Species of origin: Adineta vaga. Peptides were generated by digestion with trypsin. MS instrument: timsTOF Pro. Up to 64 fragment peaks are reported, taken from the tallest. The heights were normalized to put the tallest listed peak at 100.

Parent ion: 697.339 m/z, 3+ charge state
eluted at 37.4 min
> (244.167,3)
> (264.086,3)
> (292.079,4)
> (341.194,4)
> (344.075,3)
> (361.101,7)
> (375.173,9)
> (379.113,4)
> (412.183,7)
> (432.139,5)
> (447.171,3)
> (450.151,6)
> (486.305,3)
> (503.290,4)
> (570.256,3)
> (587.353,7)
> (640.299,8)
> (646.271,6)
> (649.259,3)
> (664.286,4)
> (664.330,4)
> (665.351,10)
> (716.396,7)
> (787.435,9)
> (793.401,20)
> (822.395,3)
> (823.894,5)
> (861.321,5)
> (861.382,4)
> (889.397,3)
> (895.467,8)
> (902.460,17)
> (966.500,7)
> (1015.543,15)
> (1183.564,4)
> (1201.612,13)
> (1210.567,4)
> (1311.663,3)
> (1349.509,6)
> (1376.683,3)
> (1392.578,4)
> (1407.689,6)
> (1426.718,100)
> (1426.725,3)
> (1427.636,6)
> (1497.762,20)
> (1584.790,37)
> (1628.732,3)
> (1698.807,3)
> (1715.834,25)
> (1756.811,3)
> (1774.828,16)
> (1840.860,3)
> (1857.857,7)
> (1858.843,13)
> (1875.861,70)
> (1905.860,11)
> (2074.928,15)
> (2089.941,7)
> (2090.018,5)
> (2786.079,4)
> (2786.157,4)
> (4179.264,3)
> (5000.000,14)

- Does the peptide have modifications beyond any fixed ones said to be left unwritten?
  Yes, list carbamidomethylation on C3.

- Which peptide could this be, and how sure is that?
  - TLC(+57.02)MSAPQGEIDAETNKPK, probability 0.99

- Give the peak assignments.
  1426.718 is y13 | 1875.861 is y17 | 1584.790 is y15 | 1715.834 is y16 | 1497.762 is y14 | 902.460 is y8 | 1015.543 is y9 | 1201.612 is y11 | 1858.843 is y17-NH3 | 787.435 is y7 | 375.173 is b3 | 640.299 is int PQGEID | 412.183 is int PQGE | 587.353 is y5 | 1857.857 is y17-H2O | 716.396 is y6 | 361.101 is int C(+57.02)MS-H2O | 646.271 is b6-H2O | 450.151 is int C(+57.02)MSA | 379.113 is int C(+57.02)MS | 664.286 is b6 | 292.079 is int C(+57.02)M | 1698.807 is y16-NH3 | 889.397 is b8 | 1311.663 is y12-H2O | 244.167 is y2 | 264.086 is int C(+57.02)M-CO | 486.305 is y4